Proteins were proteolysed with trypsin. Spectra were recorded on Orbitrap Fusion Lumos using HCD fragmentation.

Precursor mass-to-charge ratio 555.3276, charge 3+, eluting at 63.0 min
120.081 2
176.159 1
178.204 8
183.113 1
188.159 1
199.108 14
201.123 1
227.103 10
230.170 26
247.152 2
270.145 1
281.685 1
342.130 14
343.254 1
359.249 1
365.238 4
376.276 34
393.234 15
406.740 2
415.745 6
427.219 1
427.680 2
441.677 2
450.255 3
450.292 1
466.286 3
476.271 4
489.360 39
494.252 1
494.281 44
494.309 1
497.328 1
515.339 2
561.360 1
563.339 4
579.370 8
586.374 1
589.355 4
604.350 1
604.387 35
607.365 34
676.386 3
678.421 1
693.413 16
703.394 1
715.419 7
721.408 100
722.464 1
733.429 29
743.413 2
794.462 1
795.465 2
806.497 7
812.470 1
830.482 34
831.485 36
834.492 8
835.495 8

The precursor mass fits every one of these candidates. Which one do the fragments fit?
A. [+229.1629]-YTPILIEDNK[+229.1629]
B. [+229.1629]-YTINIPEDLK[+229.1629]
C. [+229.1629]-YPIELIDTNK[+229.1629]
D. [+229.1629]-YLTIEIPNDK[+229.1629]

Choice B, [+229.1629]-YTINIPEDLK[+229.1629]. Ion types: b and y; matched: 3 for A, 11 for B, 2 for C and 3 for D.

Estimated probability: 99%
Interpreted peaks: y1 376.276; y2 489.360; y3 604.387; y4 733.429; y5 830.482; y5++ 415.745; b1 393.234; b2 494.281; b3 607.365; b4 721.408; b5 834.492; y1-NH3 359.249; y3-H2O 586.374; y4-H2O 715.419; y5-H2O 812.470; y5-H2O++ 406.740; b2-H2O 476.271; b3-H2O 589.355; b4-H2O 703.394; a1 365.238; a2 466.286; a3 579.370; a4 693.413; a5 806.497; int. PE-CO 199.108; int. PE 227.103; int. PED 342.130; intact tag 230.170; y5 13C 831.485; b5 13C 835.495